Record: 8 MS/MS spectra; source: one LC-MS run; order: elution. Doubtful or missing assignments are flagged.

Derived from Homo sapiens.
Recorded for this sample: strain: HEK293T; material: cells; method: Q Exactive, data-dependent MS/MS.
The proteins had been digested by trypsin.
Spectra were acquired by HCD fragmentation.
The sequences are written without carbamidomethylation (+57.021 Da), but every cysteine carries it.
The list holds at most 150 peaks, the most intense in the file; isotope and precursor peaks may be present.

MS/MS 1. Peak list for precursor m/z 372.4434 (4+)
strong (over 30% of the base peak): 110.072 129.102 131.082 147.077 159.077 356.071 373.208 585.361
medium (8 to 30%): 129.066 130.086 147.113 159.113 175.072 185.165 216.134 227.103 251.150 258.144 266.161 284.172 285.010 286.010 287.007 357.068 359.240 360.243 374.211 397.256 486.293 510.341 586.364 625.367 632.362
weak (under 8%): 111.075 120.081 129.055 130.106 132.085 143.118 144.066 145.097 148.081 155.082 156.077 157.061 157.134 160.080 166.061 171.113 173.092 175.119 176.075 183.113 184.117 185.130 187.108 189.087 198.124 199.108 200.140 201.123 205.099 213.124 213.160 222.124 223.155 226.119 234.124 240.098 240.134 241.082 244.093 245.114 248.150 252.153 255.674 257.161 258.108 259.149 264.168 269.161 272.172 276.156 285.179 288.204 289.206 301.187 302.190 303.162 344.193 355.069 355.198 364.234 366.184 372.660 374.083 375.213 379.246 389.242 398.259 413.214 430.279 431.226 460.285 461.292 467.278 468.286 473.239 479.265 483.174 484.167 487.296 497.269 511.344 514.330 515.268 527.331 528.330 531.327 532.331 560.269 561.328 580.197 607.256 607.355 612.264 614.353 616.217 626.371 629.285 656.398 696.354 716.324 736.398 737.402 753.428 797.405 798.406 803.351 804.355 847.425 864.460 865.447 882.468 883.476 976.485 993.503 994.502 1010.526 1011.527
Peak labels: 147.113 = y1 +K, 284.172 = y2 +H, 397.256 = y3 +L, 510.341 = y4 +L, 255.674 = y4++, 625.367 = y5 +D, 753.428 = y6 +Q, 882.468 = y7 +E, 1010.526 = y8 +Q, 175.072 = b2 +SS, 129.102 = y1-H2O, 130.086 = y1-NH3, 266.161 = y2-H2O, 379.246 = y3-H2O, 607.355 = y5-H2O, 736.398 = y6-NH3, 864.460 = y7-H2O, 865.447 = y7-NH3, 993.503 = y8-NH3, 157.061 = b2-H2O, 244.093 = b3-H2O, 716.324 = b7-H2O, 147.077 = a2, 344.193 = SKQ internal, 364.234 = LLH internal, 431.226 = SSKQ internal, 473.239 = SKQE internal, 479.265 = DLLH internal, 110.072 = immonium H, 111.075 = immonium H isotope, 130.106 = y1-H2O isotope, 148.081 = a2 isotope, 176.075 = b2 isotope, 398.259 = y3 isotope, 511.344 = y4 isotope, 626.371 = y5 isotope, 737.402 = y6-NH3 isotope, 883.476 = y7 isotope, 994.502 = y8-NH3 isotope, 1011.527 = y8 isotope
Peptide candidates:
#1 SSSSKQEQDLLHK | 99%
PTMs: none | Taxon: Homo sapiens

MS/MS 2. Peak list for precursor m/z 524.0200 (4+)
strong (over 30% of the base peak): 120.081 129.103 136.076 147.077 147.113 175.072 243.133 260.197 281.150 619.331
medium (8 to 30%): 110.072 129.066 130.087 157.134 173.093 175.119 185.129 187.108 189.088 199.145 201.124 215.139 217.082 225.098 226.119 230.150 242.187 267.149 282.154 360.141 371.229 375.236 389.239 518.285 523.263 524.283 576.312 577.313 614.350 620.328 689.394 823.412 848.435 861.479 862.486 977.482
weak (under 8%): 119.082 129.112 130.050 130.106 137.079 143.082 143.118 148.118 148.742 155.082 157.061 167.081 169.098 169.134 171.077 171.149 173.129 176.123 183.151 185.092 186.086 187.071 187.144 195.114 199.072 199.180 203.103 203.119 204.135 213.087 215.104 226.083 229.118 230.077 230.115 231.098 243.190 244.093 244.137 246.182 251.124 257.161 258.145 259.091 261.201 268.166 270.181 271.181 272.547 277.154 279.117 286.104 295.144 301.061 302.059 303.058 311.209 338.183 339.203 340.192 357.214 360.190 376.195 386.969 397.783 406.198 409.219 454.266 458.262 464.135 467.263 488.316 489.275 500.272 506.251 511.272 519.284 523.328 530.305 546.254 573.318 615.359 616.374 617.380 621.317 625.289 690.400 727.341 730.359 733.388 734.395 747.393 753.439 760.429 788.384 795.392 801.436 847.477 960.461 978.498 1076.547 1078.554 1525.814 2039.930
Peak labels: 147.113 = y1 +K, 260.197 = y2 +L, 389.239 = y3 +E, 518.285 = y4 +E, 619.331 = y5 +T, 747.393 = y6 +Q, 848.435 = y7 +T, 977.482 = y8 +E, 1076.547 = y9 +V, 175.072 = b2 +SS, 546.254 = b5 +ENK, 788.384 = b7 +LE, 129.103 = y1-H2O, 130.087 = y1-NH3, 242.187 = y2-H2O, 371.229 = y3-H2O, 500.272 = y4-H2O, 730.359 = y6-NH3, 960.461 = y8-NH3, 157.061 = b2-H2O, 286.104 = b3-H2O, 147.077 = a2, 339.203 = KVE-H2O internal, 357.214 = KVE internal, 360.141 = TEE internal, 458.262 = ETKV internal, 148.118 = y1 isotope, 243.190 = y2-H2O isotope, 261.201 = y2 isotope, 519.284 = y4 isotope
Peptide candidates:
#1 SSENKLETKVETQTEELK | 99%
PTMs: none | Taxon: Homo sapiens

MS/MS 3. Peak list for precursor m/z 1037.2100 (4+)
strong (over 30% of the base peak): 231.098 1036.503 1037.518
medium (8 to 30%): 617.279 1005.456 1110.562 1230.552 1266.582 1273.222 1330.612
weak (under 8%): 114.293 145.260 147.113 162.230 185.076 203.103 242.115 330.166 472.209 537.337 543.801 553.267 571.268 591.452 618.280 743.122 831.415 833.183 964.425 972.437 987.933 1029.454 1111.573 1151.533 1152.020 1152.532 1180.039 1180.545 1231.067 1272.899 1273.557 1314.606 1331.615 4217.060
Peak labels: 147.113 = y1 +K, 203.103 = y3++ +EE, 617.279 = y5 +PD, 1005.456 = y8 +MKE, 1330.612 = y11 +PLD, 1151.533 = y20++, 1180.039 = y21++ +G, 1230.552 = y22++ +T, 231.098 = b2 +TE, 330.166 = b3 +V, 571.268 = b6 +PGS, 553.267 = b6-H2O, 242.115 = PGS internal, 618.280 = y5 isotope, 1180.545 = y21++ isotope, 1331.615 = y11 isotope
Peptide candidates:
#1 TEVPGSPAGTEGNCQEATGPSTVDTQNEPLDMKEPDEEK picked at isotope +1 | 90%
PTMs: only the fixed ones | Taxon: Homo sapiens

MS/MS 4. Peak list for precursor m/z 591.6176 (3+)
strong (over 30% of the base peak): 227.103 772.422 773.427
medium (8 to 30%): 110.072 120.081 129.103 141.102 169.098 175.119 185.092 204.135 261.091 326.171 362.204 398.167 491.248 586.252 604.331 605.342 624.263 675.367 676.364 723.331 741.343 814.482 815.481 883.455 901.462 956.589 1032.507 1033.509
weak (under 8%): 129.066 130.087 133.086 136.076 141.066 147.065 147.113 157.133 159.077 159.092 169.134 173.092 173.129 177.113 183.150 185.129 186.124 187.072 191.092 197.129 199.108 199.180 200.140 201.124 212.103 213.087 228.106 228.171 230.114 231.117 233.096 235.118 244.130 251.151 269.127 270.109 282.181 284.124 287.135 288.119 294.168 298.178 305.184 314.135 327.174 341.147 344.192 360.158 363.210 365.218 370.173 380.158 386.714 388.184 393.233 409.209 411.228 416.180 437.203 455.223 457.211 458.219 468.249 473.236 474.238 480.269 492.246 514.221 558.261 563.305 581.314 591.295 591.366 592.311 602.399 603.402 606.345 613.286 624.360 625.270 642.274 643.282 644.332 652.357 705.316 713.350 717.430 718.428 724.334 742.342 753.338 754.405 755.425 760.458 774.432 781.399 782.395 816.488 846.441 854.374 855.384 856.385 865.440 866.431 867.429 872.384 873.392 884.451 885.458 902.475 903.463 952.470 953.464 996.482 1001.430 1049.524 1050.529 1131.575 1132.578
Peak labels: 147.113 = y1 +K, 204.135 = y2 +G, 305.184 = y3 +T, 362.204 = y4 +G, 491.248 = y5 +E, 604.331 = y6 +L, 675.367 = y7 +A, 772.422 = y8 +P, 386.714 = y8++, 901.462 = y9 +E, 1032.507 = y10 +M, 1131.575 = y11 +V, 129.066 = b2 +GA, 230.114 = b3 +T, 287.135 = b4 +G, 416.180 = b5 +E, 642.274 = b7 +PE, 741.343 = b8 +V, 872.384 = b9 +M, 1001.430 = b10 +E, 129.103 = y1-H2O, 130.087 = y1-NH3, 186.124 = y2-H2O, 344.192 = y4-H2O, 173.092 = y4-NH3++, 473.236 = y5-H2O, 754.405 = y8-H2O, 883.455 = y9-H2O, 212.103 = b3-H2O, 269.127 = b4-H2O, 398.167 = b5-H2O, 624.263 = b7-H2O, 723.331 = b8-H2O, 854.374 = b9-H2O, 388.184 = a5, 713.350 = a8, 141.066 = TG-H2O internal, 141.102 = PA-CO internal, 157.133 = AL-CO internal, 159.077 = TG internal, 169.098 = PA internal, 185.129 = AL internal, 187.072 = GE internal, 199.108 = EP-CO internal, 227.103 = EP internal, 231.117 = VM internal, 233.096 = ME-CO internal, 261.091 = ME internal, 270.109 = TGE-H2O internal, 282.181 = PAL internal, 284.124 = GEP internal, 288.119 = TGE internal, 326.171 = PEV internal, 360.158 = EVM internal, 411.228 = EPAL internal, 457.211 = PEVM internal, 468.249 = PALEG internal, 586.252 = PEVME internal, 228.106 = EP internal isotope, 327.174 = PEV internal isotope, 363.210 = y4 isotope, 458.219 = PEVM internal isotope, 474.238 = y5-H2O isotope, 492.246 = y5 isotope, 625.270 = b7-H2O isotope, 643.282 = b7 isotope, 676.364 = y7 isotope, 724.334 = b8-H2O isotope, 742.342 = b8 isotope, 773.427 = y8 isotope, 774.432 = y8 2nd isotope, 855.384 = b9-H2O isotope, 856.385 = b9-H2O 2nd isotope, 873.392 = b9 isotope, 884.451 = y9-H2O isotope, 885.458 = y9-H2O 2nd isotope, 1033.509 = y10 isotope, 1132.578 = y11 isotope
Peptide candidates:
#1 GATGEPEVMEPALEGTGK | 99%
PTMs: none | Taxon: Homo sapiens

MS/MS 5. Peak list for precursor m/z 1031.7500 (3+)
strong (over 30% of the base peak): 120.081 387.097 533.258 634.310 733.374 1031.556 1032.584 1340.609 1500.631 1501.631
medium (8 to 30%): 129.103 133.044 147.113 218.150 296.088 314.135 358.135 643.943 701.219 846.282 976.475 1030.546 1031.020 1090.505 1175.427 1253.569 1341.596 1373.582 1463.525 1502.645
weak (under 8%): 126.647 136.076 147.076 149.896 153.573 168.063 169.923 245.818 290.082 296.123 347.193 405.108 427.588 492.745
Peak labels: 147.113 = y1 +K, 218.150 = y2 +A, 347.193 = y3 +E, 533.258 = y5 +GE, 634.310 = y6 +T, 733.374 = y7 +V, 1090.505 = y10 +NNE, 1253.569 = y11 +Y, 1340.609 = y12 +S, 1500.631 = y13 +C, 290.082 = b2 +EC, 405.108 = b3 +D, 129.103 = y1-H2O, 387.097 = b3-H2O, 296.123 = PDT-H2O internal, 314.135 = PDT internal, 358.135 = DQN internal, 120.081 = immonium F, 133.044 = immonium C(cam), 136.076 = immonium Y, 1501.631 = y13 isotope, 1502.645 = y13 2nd isotope
Peptide candidates:
#1 ECDPDTQEDQNFICSYNNEVTGEEAK picked at isotope +1 | 30%
#2 ECDPDTQEDQN[Deamidated]FICSYNNEVTGEEAK | 25%
#3 ECDPDTQEDQ[Deamidated]NFICSYNNEVTGEEAK | 15%
#4 ECDPDTQ[Deamidated]EDQNFICSYNNEVTGEEAK | 15%
Taxon: Homo sapiens

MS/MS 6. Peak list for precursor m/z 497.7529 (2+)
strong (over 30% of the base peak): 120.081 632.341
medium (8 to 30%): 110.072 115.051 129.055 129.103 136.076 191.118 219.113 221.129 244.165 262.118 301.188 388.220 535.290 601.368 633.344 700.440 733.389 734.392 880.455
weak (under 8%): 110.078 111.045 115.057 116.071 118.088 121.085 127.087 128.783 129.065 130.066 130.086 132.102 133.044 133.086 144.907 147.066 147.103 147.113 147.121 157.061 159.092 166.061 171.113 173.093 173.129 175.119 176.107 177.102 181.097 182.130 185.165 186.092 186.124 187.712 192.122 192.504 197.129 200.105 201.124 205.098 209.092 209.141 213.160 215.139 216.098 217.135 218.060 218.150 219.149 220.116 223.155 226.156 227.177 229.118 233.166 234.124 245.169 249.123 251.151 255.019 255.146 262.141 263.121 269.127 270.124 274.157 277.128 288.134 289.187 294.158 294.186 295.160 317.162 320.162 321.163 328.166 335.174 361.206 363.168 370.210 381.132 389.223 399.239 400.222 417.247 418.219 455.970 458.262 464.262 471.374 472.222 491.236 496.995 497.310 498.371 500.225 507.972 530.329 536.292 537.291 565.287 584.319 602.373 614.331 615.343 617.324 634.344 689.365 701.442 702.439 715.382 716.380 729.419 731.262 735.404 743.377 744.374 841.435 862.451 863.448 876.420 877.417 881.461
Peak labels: 147.113 = y1 +K, 244.165 = y2 +P, 301.188 = y3 +G, 388.220 = y4 +S, 535.290 = y5 +F, 632.341 = y6 +P, 733.389 = y7 +T, 880.455 = y8 +F, 115.051 = b1 +[Carbamyl]-A, 262.118 = b2 +F, 363.168 = b3 +T, 129.103 = y1-H2O, 130.086 = y1-NH3, 226.156 = y2-H2O, 370.210 = y4-H2O, 614.331 = y6-H2O, 715.382 = y7-H2O, 862.451 = y8-H2O, 234.124 = a2, 335.174 = a3, 221.129 = FT-CO internal, 249.123 = FT internal, 120.081 = immonium F, 121.085 = immonium F isotope, 245.169 = y2 isotope, 263.121 = b2 isotope, 389.223 = y4 isotope, 536.292 = y5 isotope, 537.291 = y5 2nd isotope, 633.344 = y6 isotope, 634.344 = y6 2nd isotope, 734.392 = y7 isotope, 863.448 = y8-H2O isotope, 881.461 = y8 isotope
Peptide candidates:
#1 [Carbamyl]-AFTPFSGPK | 99%
PTMs: carbamylation on the N-terminus | Taxon: Homo sapiens

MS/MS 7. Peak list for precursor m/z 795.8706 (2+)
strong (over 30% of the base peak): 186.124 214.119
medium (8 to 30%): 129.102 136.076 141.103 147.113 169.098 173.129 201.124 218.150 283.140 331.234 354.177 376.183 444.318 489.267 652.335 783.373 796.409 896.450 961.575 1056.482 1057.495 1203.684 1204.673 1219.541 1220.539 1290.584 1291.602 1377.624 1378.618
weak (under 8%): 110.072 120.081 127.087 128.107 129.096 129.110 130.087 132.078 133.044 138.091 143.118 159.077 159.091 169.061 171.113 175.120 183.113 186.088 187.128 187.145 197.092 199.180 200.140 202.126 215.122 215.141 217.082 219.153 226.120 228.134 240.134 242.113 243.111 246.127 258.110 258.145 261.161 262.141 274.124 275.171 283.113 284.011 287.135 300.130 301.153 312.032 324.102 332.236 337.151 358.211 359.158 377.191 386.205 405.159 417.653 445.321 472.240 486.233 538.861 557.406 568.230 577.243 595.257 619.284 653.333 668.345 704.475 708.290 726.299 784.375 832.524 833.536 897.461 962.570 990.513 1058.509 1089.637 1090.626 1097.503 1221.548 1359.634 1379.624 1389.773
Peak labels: 147.113 = y1 +K, 262.141 = y2 +D, 376.183 = y3 +N, 489.267 = y4 +I, 652.335 = y5 +Y, 783.373 = y6 +M, 896.450 = y7 +L, 1056.482 = y8 +C, 1219.541 = y9 +Y, 1290.584 = y10 +A, 1377.624 = y11 +S, 214.119 = b2 +NV, 301.153 = b3 +S, 129.102 = y1-H2O, 130.087 = y1-NH3, 359.158 = y3-NH3, 472.240 = y4-NH3, 197.092 = b2-NH3, 283.140 = b3-H2O, 354.177 = b4-H2O, 186.124 = a2, 159.077 = SA internal, 200.140 = IN-CO internal, 228.134 = IN internal, 240.134 = VSA-H2O internal, 246.127 = CL-CO internal, 258.145 = VSA internal, 274.124 = CL internal, 324.102 = YC internal, 568.230 = YCLM internal, 133.044 = immonium C(cam), 136.076 = immonium Y, 187.128 = a2 isotope, 215.122 = b2 isotope, 653.333 = y5 isotope, 784.375 = y6 isotope, 897.461 = y7 isotope, 1057.495 = y8 isotope, 1220.539 = y9 isotope, 1221.548 = y9 2nd isotope, 1378.618 = y11 isotope, 1379.624 = y11 2nd isotope
Peptide candidates:
#1 NVSAYCLMYINDK | 99%
PTMs: only the fixed ones | Taxon: Homo sapiens

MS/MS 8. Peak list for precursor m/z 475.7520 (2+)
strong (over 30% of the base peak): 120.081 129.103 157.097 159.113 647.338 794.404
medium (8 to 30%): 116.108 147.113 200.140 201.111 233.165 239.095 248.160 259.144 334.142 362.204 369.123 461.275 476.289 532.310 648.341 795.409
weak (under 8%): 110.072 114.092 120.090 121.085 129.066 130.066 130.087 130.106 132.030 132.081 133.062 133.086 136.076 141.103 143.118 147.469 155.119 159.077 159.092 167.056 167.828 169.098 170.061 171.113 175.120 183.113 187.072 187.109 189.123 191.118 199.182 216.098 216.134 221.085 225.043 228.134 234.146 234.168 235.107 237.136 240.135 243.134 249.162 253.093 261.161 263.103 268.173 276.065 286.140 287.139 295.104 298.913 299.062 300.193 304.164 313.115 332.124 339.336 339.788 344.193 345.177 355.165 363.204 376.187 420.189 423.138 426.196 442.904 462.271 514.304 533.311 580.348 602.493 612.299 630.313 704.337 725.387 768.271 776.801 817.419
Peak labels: 147.113 = y1 +K, 248.160 = y2 +T, 362.204 = y3 +N, 461.275 = y4 +V, 532.310 = y5 +A, 647.338 = y6 +D, 794.404 = y7 +F, 157.097 = b1 +[Carbamyl]-L, 304.164 = b2 +F, 130.087 = y1-NH3, 344.193 = y3-H2O, 345.177 = y3-NH3, 514.304 = y5-H2O, 630.313 = y6-NH3, 129.103 = a1, 143.118 = AV-CO internal, 159.077 = DA-CO internal, 171.113 = AV internal, 187.072 = DA internal, 216.098 = NT internal, 235.107 = FD-CO internal, 263.103 = FD internal, 286.140 = DAV internal, 334.142 = FDA internal, 120.081 = immonium F, 121.085 = immonium F isotope, 130.106 = a1 isotope, 249.162 = y2 isotope, 363.204 = y3 isotope, 533.311 = y5 isotope, 648.341 = y6 isotope, 795.409 = y7 isotope
Peptide candidates:
#1 [Carbamyl]-LFDAVNTK | 99%
PTMs: carbamylation on the N-terminus | Taxon: Homo sapiens